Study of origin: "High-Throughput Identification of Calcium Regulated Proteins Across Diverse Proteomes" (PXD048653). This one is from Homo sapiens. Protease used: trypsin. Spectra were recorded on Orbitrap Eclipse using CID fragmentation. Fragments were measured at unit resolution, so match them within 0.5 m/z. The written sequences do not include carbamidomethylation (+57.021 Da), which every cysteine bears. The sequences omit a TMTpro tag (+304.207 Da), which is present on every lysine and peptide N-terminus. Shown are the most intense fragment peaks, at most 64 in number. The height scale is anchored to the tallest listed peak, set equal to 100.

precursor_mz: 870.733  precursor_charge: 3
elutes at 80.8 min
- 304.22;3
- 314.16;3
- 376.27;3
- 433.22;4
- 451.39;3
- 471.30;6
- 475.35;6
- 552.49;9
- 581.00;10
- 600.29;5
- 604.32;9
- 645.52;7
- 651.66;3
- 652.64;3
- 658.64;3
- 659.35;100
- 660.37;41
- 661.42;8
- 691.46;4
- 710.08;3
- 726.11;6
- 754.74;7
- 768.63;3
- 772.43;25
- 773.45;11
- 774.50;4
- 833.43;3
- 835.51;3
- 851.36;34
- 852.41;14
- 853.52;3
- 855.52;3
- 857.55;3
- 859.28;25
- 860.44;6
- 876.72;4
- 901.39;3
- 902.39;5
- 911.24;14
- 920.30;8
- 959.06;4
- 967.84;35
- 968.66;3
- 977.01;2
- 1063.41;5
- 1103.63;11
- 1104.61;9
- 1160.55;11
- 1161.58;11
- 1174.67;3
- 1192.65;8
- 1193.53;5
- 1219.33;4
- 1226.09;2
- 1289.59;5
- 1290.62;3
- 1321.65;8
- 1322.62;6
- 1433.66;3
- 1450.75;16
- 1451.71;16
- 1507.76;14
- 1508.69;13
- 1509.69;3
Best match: AVESCPDEEEGPFSLPEEER (secure)
Elemental formula: C104[13C]7H169N25[15N]2O43S | Monoisotopic mass: 2609.1764 Da | Intensity explained: 84% | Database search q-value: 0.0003 | Stretches of unproven order: P6-D7, P12-F13, P16-E17, E19-R20
Labelled peaks: y2 = 304.22 | y3 = 433.22 | y5 = 659.35 | y6 = 772.43 | y7 = 859.28 | y9 = 1103.63 | y9^2 = 552.49 | y10 = 1160.55 | y10^2 = 581.00 | y11 = 1289.59 | y11^2 = 645.52 | y12^2 = 710.08 | b1 = 376.27 | b2 = 475.35 | b3 = 604.32 | b4 = 691.46 | b5 = 851.36 | b7 = 1063.41 | b8 = 1192.65 | b9 = 1321.65 | b10 = 1450.75 | b10^2 = 726.11 | b11 = 1507.76 | b13^2 = 876.72 | b14^2 = 920.30 | b5-H2O = 833.43 | b8-H2O = 1174.67 | b14-H2O^2 = 911.24 | b15-H2O^2 = 967.84 | y5 isotope = 660.37 | y6 isotope = 773.45 | b5 isotope = 852.41 | y7 isotope = 860.44 | y9 isotope = 1104.61 | b8 isotope = 1193.53 | y11 isotope = 1290.62 | b9 isotope = 1322.62 | b10 isotope = 1451.71 | b11 isotope = 1508.69